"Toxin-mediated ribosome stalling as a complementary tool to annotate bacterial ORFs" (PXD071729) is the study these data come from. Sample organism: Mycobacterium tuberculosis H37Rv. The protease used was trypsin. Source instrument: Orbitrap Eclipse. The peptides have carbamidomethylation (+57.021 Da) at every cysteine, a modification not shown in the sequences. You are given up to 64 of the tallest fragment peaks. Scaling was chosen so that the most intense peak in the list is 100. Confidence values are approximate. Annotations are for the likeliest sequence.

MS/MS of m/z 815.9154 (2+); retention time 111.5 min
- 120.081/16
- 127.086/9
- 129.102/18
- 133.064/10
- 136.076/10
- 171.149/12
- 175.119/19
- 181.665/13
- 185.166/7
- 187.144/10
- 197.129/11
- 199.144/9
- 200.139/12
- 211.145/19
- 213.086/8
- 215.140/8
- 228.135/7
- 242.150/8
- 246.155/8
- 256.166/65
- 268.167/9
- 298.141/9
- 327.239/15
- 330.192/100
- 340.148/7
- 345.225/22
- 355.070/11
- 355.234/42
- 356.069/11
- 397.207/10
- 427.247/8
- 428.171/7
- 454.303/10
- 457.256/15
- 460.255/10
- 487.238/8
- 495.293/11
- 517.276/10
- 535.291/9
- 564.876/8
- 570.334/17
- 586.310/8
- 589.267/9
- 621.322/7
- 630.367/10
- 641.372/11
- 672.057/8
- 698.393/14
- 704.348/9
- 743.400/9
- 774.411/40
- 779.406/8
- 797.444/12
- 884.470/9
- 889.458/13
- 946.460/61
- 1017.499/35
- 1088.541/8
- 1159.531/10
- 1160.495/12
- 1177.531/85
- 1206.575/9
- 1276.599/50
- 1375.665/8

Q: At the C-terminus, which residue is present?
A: Arginine (R)

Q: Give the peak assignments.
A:
| m/z | ion |
|---|---|
| 175.119 | y1 +R |
| 246.155 | y2 +A |
| 345.225 | y3 +V |
| 460.255 | y4 +D |
| 774.411 | y8 |
| 946.460 | y10 +GD |
| 1017.499 | y11 +A |
| 1177.531 | y12 +C |
| 589.267 | y12^2 |
| 1276.599 | y13 +V |
| 1375.665 | y14 +V |
| 256.166 | b3 +GVV |
| 355.234 | b4 +V |
| 454.303 | b5 +V |
| 1160.495 | y12-NH3 |
| 129.102 | a2 |
| 327.239 | a4 |
| 171.149 | internal VV-CO |
| 199.144 | internal VV |

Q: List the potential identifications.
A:
#1 GVVVVCAGDGSAVDVAR [99%]

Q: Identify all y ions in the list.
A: y1, y2, y3, y4, y8, y10, y11, y12, y13 and y14.